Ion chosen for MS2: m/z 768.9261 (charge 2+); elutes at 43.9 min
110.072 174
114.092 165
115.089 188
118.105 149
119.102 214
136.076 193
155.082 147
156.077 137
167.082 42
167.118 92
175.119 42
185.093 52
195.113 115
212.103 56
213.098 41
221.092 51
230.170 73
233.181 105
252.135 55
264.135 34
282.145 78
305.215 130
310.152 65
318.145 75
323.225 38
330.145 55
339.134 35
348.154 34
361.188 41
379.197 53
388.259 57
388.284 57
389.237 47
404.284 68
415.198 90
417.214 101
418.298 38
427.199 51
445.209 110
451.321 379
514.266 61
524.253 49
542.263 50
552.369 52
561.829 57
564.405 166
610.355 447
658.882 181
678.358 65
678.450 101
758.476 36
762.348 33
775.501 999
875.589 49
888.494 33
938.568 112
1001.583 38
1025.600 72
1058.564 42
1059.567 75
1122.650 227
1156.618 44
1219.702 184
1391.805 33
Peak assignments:
451.321	y1 +K(+304.21)
564.405	y2 +L
678.450	y3 +N
775.501	y4 +P
938.568	y5 +Y
1025.600	y6 +S
1122.650	y7 +P
561.829	y7^2
1219.702	y8 +P
610.355	y8^2
658.882	y9^2 +P
221.092	b2 +YG
318.145	b3 +P
415.198	b4 +P
762.348	b7 +PSY
758.476	y4-17
155.082	internal GP
167.082	internal PS-18
167.118	internal PP-28
185.093	internal PS
195.113	internal PP
212.103	internal PN
252.135	internal GPP
264.135	internal PPS-18
282.145	internal PPS
330.145	internal PSY-18
348.154	internal PSY
379.197	internal PPPS
445.209	internal PPSY
542.263	internal PPPSY
136.076	Y immonium
305.215	tag ion
Top candidate: YGPPPSYPNLK(+304.21), secure, 99%
Mods: a TMTpro tag on K11 | Molecular formula: C67[13C]7H110N14[15N]2O19 | Theoretical neutral mass: 1535.8309 Da | Precursor mass error: +4.4 ppm | Protein match: Splicing factor 3B subunit 2 (SF3B2, Q13435) | Protein positions: 639-649 | Protein's organism: Homo sapiens

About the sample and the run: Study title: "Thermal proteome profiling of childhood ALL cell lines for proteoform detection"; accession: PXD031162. Sample organism: Homo sapiens. Sample conditions: material: cells; health: childhood B cell precursor acute lymphoblastic leukemia; extract: soluble protein after heat treatment; fraction: 55. Digestion of the proteins employed trypsin. Data were collected with HCD fragmentation on Q Exactive HF.